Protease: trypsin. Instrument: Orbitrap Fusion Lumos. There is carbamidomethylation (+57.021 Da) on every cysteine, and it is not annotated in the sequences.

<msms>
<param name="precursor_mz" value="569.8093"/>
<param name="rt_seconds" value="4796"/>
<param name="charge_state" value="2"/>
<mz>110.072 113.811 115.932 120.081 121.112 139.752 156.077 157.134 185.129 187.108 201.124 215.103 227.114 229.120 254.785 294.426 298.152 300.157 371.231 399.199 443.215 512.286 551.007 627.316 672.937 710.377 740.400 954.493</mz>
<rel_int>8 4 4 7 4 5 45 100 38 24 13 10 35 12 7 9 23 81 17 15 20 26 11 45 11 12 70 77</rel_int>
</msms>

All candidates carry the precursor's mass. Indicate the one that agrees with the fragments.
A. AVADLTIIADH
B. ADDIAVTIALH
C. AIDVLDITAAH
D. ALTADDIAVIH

Answer: C (AIDVLDITAAH). In terms of matched b and y ions, the counts are 1 for A, 1 for B, 10 for C and 3 for D.

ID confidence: high, 99%
Fragment matches: imm H (110.072) | y1 (156.077) | a2 (157.134) | b2 (185.129) | int DV-CO (187.108) | int ID-CO (201.124) | int DV (215.103) | y2 (227.114) | int ID (229.120) | y3 (298.152) | b3 (300.157) | y4 (399.199) | int DVLD (443.215) | y5 (512.286) | y6 (627.316) | y7 (740.400) | y9 (954.493)